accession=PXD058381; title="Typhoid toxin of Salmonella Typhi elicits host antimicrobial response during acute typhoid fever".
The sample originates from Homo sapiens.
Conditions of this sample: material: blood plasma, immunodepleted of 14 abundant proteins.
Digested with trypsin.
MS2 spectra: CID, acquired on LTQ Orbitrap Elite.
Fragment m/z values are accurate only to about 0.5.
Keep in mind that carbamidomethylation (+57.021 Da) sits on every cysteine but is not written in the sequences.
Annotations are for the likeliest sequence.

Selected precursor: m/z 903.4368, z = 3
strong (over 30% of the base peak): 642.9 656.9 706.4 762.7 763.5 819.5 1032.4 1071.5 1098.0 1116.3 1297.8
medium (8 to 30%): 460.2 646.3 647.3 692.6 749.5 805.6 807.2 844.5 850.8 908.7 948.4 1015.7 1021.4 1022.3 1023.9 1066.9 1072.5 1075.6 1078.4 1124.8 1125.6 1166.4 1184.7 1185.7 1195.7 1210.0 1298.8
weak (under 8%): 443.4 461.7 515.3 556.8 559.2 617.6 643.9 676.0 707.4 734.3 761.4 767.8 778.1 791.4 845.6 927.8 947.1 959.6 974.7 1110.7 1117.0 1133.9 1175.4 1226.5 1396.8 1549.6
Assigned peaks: 460.2 y4 | 559.2 y5 +V | 646.3 y6 +S | 761.4 y7 +D | 1071.5 y9 +YF | 1184.7 y10 +L | 1297.8 y11 +L | 1396.8 y12 +V | 844.5 y15²⁺ +GPH | 959.6 y17²⁺ +TE | 1023.9 y18²⁺ +E | 1098.0 y19²⁺ +F | 1166.4 y20²⁺ +H | 1210.0 y21²⁺ +S | 515.3 b4 | 791.4 b6 +FE | 1021.4 b8 +TE | 1078.4 b9 +G | 1175.4 b10 +P | 656.9 b11²⁺ +H | 706.4 b12²⁺ +V | 762.7 b13²⁺ +L | 819.5 b14²⁺ +L | 974.7 b16²⁺ +YF | 1032.4 b17²⁺ +D | 1075.6 b18²⁺ +S | 1066.9 b18-H2O²⁺ or b18-NH3²⁺ | 647.3 y6 M+1 | 1022.3 b8 M+1 | 1072.5 y9 M+1 | 1185.7 y10 M+1 | 1298.8 y11 M+1
Top hit: [+27.9949]-YVSHFETEGPHVLLYFDSVPTSR (confidence 0.75); or YVS[+27.9949]HFETEGPHVLLYFDSVPTSR (confidence 0.10); or other (confidence 0.15)
Precursor neutral mass: 2707.289 Da